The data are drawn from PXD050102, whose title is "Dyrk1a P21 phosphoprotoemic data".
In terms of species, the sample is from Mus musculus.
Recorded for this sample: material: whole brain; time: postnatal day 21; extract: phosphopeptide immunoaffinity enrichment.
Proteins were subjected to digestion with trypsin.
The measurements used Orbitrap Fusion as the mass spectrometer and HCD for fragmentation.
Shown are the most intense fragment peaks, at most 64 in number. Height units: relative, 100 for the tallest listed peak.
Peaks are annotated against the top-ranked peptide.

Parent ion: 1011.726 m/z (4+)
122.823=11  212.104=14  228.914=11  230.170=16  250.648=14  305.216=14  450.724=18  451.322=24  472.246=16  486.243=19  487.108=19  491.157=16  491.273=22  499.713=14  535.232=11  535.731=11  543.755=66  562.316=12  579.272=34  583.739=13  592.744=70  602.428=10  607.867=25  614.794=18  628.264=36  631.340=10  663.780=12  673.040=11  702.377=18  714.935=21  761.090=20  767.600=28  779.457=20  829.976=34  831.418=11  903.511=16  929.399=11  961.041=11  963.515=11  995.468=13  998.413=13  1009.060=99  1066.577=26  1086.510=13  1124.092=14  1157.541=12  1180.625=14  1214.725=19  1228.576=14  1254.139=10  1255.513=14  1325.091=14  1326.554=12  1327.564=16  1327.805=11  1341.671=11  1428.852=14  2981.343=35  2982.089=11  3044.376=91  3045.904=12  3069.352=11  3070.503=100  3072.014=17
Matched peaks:
y12^2+ 1009.06
y9^2+ 829.98
y13^2+ 1066.58
y5^2+ 607.87
y1 451.32
y7^2+ 714.94
y8^2+ 779.46
y5 1214.73
b5-98 702.38
b11-98 isotope 1327.56
int. M(ox)NND 491.16
y10^2+ 903.51
y15^2+ 1180.63
tag ion 305.22
b10-98 1255.51
y7 1428.85
b7-98 998.41
b3 562.32
b11-98 1326.55
y6 1327.81
b6 929.40
b6-98 831.42
y12^3+ 673.04
y16^2+ 1254.14
b4-98 631.34
Proposed peptide: (tmtpro)-GAES(ph)AES(ph)ADAAIM(ox)NNDPNFTETIDESK(tmtpro)K(tmtpro)
Estimated confidence: 0.99
Modifications: a TMTpro tag on the N-terminus, phosphorylation on S4, phosphorylation on S7, oxidation on M13, a TMTpro tag on K27 and a TMTpro tag on K28; Molecular formula: C145[13C]21H268N36[15N]6O67P2S; Calculated mass: 4042.8578 Da; Explained intensity: 35%; Cleavages seen: 13 of 27; Protein: Contactin-associated protein-like 2 (Cntnap2, Q9CPW0); Observed mass: 4042.875 Da